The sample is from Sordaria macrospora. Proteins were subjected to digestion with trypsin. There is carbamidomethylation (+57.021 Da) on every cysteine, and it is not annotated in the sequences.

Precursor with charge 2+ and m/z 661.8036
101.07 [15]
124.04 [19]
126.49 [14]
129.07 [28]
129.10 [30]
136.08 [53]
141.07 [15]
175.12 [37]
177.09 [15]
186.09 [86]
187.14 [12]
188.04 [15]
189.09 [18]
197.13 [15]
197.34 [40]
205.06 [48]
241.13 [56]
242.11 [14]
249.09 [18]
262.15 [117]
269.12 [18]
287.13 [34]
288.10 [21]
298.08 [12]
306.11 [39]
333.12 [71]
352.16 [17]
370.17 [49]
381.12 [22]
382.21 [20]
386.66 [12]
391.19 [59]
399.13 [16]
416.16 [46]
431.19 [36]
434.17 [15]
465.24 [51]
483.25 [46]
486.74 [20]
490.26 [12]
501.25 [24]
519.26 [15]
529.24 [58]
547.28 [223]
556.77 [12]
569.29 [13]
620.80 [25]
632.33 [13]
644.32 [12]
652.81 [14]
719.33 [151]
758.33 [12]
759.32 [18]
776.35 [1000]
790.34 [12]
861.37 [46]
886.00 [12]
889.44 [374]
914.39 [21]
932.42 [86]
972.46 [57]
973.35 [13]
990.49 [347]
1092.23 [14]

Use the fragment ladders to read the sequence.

At charge 2+, a precursor m/z of 661.8036 gives a neutral mass of 1321.593 Da.

y series, reading in from the C-terminus, initial value water plus a proton (19.018):
y1 175.12: +156.10 = R
y2 262.15: +87.03 = S
y3 391.19: +129.04 = E
y4 490.26: +99.07 = V
y5 547.28: +57.02 = G
y7 719.33: +172.05 = tentatively D + G, order unknown
y8 776.35: +57.02 = G
y9 889.44: +113.09 = L/I
y10 990.49: +101.05 = T
Mass difference, last y ion to MH+: 332.11 = a stretch that the mass alone does not identify

b series, read from the N-terminus, beginning at a proton (1.007):
b? 129.07: +128.06 = tentatively Q, or A + G, order unknown
b? 186.09: +57.02 = G
b? 333.12: +147.03 = M(+15.99)
b? 434.17: +101.05 = T
b? 932.42: +498.25 = a stretch that the mass alone does not identify
Last b ion to whole peptide (MH+, less water): 372.17 = a gap consistent with W + W

So far the sequence reads <gap 128.06>GM[Oxidation]TLG<gap 172.05>GVESR, with masses in place of the unread parts. Read L as L or I.

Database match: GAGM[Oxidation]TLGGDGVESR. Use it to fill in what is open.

Gap 128.06 -> GA (128.059)
Gap 172.05 -> GD (172.048)
The whole peptide comes to 1321.593 Da, against 1321.593 measured.

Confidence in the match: confident, 99%
Peak labels:
175.12 → y1
262.15 → y2
391.19 → y3
490.26 → y4
547.28 → y5
719.33 → y7
776.35 → y8
889.44 → y9
990.49 → y10
129.07 → b2
186.09 → b3
333.12 → b4
434.17 → b5
932.42 → b11
759.32 → y8-NH3
972.46 → y10-H2O
486.74 → y10-H2O++
269.12 → b4-CH4SO
370.17 → b5-CH4SO
416.16 → b5-H2O
529.24 → b6-H2O
914.39 → b11-H2O
101.07 → a2
652.81 → precursor-H2O++
205.06 → internal GM[Oxidation]
249.09 → internal M[Oxidation]T
288.10 → internal GM[Oxidation]T-H2O
306.11 → internal GM[Oxidation]T